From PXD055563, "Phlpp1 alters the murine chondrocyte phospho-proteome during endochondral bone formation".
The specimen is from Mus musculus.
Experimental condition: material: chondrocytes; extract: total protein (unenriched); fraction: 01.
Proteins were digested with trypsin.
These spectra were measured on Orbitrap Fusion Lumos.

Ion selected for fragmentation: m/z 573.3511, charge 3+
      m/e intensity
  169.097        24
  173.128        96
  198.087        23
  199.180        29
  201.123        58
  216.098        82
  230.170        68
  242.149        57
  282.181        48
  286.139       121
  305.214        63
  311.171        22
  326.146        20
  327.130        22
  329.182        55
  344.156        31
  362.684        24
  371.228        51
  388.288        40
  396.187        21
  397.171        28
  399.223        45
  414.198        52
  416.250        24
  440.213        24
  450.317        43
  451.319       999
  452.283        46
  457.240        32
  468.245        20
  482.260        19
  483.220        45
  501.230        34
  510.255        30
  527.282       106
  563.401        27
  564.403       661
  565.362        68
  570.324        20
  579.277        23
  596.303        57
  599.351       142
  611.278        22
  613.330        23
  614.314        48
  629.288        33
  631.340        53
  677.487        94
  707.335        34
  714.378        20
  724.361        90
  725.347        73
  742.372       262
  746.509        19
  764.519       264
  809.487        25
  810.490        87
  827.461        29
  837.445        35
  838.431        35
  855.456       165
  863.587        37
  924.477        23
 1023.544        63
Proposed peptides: {"IGDLQSQIVSLLK(tmtpro)": "99%"}
Molecular formula: C71[13C]7H137N17[15N]2O23; Monoisotopic mass: 1717.0310 Da; Error: +0.3 ppm; Cleavages seen: 10 of 12; Source protein: Collagen alpha-3(VI) chain (Col6a3, E9PWQ3); Protein positions: 1001-1013; Protein's organism: Mus musculus; Precursor neutral mass: 1717.031 Da
Annotation: 451.319 y1 +K(tmtpro), 564.403 y2 +L, 677.487 y3 +L, 764.519 y4 +S, 863.587 y5 +V, 286.139 b3 +IGD, 399.223 b4 +L, 527.282 b5 +Q, 614.314 b6 +S, 742.372 b7 +Q, 855.456 b8 +I, 746.509 y4-H2O, 510.255 b5-NH3, 596.303 b6-H2O, 724.361 b7-H2O, 725.347 b7-NH3, 837.445 b8-H2O, 838.431 b8-NH3, 1023.544 b10-H2O, 371.228 a4, 714.378 a7, 827.461 a8, 173.128 internal SL-CO, 198.087 internal QS-H2O, 201.123 internal SL, 216.098 internal QS, 242.149 internal LQ, 311.171 internal LQS-H2O, 326.146 internal QSQ-H2O, 329.182 internal LQS, 344.156 internal QSQ, 414.198 internal GDLQ, 457.240 internal LQSQ, 305.214 intact tag